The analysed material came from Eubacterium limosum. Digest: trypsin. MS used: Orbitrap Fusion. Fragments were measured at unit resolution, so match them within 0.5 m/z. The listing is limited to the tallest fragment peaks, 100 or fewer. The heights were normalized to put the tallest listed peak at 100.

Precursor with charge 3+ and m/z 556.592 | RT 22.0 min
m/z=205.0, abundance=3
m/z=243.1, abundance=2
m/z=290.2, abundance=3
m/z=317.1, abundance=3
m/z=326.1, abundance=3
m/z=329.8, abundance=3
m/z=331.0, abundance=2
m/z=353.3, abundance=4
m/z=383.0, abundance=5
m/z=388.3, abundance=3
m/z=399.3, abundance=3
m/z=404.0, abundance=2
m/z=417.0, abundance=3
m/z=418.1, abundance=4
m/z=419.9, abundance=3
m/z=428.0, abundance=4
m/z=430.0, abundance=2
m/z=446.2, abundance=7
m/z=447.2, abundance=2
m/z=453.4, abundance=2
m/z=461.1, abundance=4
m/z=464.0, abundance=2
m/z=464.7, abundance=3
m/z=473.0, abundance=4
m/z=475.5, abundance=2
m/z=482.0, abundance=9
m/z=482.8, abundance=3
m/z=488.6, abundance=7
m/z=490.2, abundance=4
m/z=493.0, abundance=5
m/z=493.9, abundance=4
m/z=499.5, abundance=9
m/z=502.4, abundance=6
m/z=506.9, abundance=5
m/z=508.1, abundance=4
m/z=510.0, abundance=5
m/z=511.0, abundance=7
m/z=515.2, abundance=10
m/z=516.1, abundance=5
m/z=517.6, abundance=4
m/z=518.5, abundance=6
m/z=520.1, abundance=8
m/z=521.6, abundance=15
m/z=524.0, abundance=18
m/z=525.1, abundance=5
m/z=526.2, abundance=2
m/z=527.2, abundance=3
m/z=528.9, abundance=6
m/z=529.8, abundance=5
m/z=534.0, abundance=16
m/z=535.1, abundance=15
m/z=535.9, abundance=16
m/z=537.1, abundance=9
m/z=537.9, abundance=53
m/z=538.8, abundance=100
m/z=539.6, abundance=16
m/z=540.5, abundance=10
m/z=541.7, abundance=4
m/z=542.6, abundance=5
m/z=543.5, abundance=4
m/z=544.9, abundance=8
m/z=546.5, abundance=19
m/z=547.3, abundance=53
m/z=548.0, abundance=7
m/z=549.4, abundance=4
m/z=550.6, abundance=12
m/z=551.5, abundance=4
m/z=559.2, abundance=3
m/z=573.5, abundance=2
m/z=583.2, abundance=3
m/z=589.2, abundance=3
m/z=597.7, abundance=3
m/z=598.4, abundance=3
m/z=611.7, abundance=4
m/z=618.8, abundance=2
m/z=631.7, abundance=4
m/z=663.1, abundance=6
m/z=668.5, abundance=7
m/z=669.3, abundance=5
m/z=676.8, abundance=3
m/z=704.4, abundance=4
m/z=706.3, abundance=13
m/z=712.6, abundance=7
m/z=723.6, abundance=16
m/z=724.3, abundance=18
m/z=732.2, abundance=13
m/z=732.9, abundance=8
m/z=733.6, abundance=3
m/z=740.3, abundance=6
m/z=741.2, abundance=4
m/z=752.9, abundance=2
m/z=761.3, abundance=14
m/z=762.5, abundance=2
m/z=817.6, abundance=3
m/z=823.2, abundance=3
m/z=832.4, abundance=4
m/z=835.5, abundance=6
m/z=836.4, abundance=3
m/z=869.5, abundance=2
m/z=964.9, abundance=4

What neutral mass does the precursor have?
Neutral mass: 1666.754 Da; formula: (m/z − 1.00728) × 3.

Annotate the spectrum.
y6 = 706.3, y7 = 835.5, y9^2 = 547.3, y12^2 = 732.2, b2 = 205.0, b6 = 704.4, b8^2 = 482.0, b13^2 = 761.3, y12-18^2 = 723.6, y13^3 or y9-18^2 = 537.9, p-18^3 = 550.6, y7 isotope = 836.4

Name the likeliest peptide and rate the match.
{"GM[Oxidation]QDKQEEM[Oxidation]LEAVK": "99%"}

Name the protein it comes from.
Carbon monoxide dehydrogenase (acsE, A0A0U3EME7), residues 172 to 185.

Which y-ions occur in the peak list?
y6, y7, y9 and y12.

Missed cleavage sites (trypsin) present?
1 left uncut: after K5.

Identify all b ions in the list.
b2, b6, b8 and b13.